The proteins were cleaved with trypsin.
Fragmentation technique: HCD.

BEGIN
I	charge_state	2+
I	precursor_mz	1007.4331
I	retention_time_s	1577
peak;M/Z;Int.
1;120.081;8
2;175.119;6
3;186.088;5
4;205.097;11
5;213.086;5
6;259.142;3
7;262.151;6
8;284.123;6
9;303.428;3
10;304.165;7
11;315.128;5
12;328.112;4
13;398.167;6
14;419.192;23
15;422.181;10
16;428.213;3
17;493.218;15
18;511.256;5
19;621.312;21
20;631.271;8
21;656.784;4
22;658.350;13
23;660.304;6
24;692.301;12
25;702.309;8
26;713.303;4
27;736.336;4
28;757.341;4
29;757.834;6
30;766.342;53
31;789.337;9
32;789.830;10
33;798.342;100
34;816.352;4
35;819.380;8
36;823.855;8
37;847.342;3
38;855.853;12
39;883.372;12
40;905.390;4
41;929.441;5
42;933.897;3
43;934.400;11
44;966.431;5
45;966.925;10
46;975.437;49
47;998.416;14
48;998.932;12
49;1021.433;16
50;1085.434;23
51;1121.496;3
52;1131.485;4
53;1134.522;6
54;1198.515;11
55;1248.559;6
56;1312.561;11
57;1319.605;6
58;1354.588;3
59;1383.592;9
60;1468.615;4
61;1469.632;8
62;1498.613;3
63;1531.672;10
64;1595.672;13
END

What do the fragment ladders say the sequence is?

Taking the precursor at m/z 1007.4331 with its charge of 2+, we get a neutral mass of 2012.852 Da.

Here is the y series, read from the C-terminus and starting from water plus a proton (19.018):
y1 175.119: +156.101 = R
y2 262.151: +87.032 = S
y3 422.181: +160.030 = C(+57.02)
y4 493.218: +71.037 = A
y5 621.312: +128.094 = K
y6 736.336: +115.024 = D
y7 883.372: +147.036 = M(+15.99)
y9 1085.434: +202.062 = a gap (could be A + M, or D + S, in either order)
y10 1198.515: +113.081 = L/I
y11 1312.561: +114.046 = N
y12 1383.592: +71.031 = A
y13 1498.613: +115.021 = D
y14 1595.672: +97.059 = P
The whole peptide (MH+) lies 418.19 above the last y ion, matching a stretch that the mass alone does not identify

From the N-terminus, the b series, with one proton (1.007) as its origin:
b2 205.097: +204.090 = a gap (could be F + G, in either order)
b3 304.165: +99.068 = V
b4 419.192: +115.027 = D
b6 631.271: +212.079 = a gap (could be D + P, in either order)
b7 702.309: +71.038 = A
b8 816.352: +114.043 = N
b9 929.441: +113.089 = L/I
b11 1131.485: +202.044 = a gap (could be D + S, in either order)

Sequence with mass gaps: [204.090]VDPDANL[202.044]M(+15.99)DKAC(+57.02)SR. L is written for L/I.

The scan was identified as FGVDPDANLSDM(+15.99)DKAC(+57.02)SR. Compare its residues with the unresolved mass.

Gap 204.090 -> FG (204.090)
Gap 202.044 -> SD (202.059)
Total: 2012.857 Da calculated, 2012.852 Da from the precursor.

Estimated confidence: near certain
Identified fragments:
mz,ion
120.081,imm(F)
175.119,y1
186.088,int AN
205.097,b2
213.086,int DP
262.151,y2
284.123,int PDA
304.165,b3
328.112,int DPD
398.167,int PDAN
419.192,b4
422.181,y3
493.218,y4
621.312,y5
631.271,b6
656.784,y11 2+
660.304,y12-CH4SO 2+
692.301,y12 2+
702.309,b7
736.336,y6
766.342,y14-CH4SO 2+
789.337,y14-H2O 2+
789.830,y14-NH3 2+
798.342,y14 2+
816.352,b8
819.380,y7-CH4SO
823.855,y15-CH4SO 2+
847.342,y15-NH3 2+
855.853,y15 2+
883.372,y7
905.390,y16 2+
929.441,b9
933.897,y17 2+
934.400,y8-CH4SO
975.437,p-CH4SO 2+
1021.433,y9-CH4SO
1085.434,y9
1131.485,b11
1134.522,y10-CH4SO
1198.515,y10
1248.559,y11-CH4SO
1312.561,y11
1319.605,y12-CH4SO
1383.592,y12
1498.613,y13
1531.672,y14-CH4SO
1595.672,y14